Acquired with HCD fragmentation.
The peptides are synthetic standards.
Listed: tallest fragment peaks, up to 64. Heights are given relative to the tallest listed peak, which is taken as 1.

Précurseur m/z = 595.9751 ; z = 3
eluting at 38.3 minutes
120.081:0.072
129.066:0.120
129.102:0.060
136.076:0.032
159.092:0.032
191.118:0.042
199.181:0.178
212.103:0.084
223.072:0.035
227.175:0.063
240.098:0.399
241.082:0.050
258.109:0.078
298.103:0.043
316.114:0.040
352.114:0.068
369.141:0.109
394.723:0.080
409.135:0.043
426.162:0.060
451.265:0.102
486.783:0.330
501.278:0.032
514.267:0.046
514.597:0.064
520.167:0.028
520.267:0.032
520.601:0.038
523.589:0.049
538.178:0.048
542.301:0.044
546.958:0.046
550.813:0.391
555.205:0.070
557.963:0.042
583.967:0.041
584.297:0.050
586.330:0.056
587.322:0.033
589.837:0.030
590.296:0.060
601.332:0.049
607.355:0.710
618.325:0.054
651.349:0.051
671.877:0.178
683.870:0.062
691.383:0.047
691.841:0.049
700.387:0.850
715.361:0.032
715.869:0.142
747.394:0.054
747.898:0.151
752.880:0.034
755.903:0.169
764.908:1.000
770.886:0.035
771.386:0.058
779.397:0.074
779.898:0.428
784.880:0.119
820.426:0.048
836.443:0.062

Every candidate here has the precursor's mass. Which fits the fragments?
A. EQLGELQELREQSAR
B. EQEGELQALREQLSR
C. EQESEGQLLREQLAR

B.

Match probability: 99%
Marked peaks: 240.098 = b2-H2O; 241.082 = b2-NH3; 258.109 = b2; 298.103 = internal EGE-H2O; 316.114 = internal EGE; 369.141 = b3-H2O; 394.723 = y6²⁺; 426.162 = b4-H2O; 451.265 = y7²⁺; 486.783 = y8²⁺; 542.301 = y9-NH3²⁺; 550.813 = y9²⁺; 555.205 = b5-H2O; 590.296 = prec-NH3³⁺; 607.355 = y10²⁺; 671.877 = y11²⁺; 691.383 = y12-H2O²⁺; 700.387 = y12²⁺; 755.903 = y13-H2O²⁺; 764.908 = y13²⁺; 820.426 = y14-NH3²⁺